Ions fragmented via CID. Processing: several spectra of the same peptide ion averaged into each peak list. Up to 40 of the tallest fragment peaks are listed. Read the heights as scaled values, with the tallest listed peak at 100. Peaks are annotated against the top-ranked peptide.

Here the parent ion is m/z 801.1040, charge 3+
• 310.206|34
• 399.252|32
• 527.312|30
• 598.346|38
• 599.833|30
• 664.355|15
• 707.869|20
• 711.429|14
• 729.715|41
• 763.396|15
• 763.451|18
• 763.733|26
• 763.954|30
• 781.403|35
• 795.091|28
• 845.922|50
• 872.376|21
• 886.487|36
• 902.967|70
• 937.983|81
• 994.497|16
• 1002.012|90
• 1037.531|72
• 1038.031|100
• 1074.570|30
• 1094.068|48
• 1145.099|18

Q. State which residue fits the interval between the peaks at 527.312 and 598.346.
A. Between the peaks lies a gap of 71.034, matching alanine (A), for which the residue mass is 71.037.

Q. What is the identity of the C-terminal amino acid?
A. Residue: arginine (R).

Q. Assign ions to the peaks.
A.
ion	m/z
y8	886.487
y11 2+	599.833
y12 2+	664.355
y13 2+	707.869
y14 2+	781.403
y15 2+	845.922
y17 2+	937.983
y18 2+	1002.012
y19 2+	1037.531
y20 2+	1094.068
y20 3+	729.715
y21 3+	763.396
b4	399.252
b5	527.312
b6	598.346
b7	711.429
b10	1074.570
b3-H2O	310.206
precursor-H2O 3+	795.091
y21 3+ isotope	763.733
y19 2+ isotope	1038.031

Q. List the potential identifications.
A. LTLAQALEFSEPSKPTVVVDTR
Match confidence: high, 99%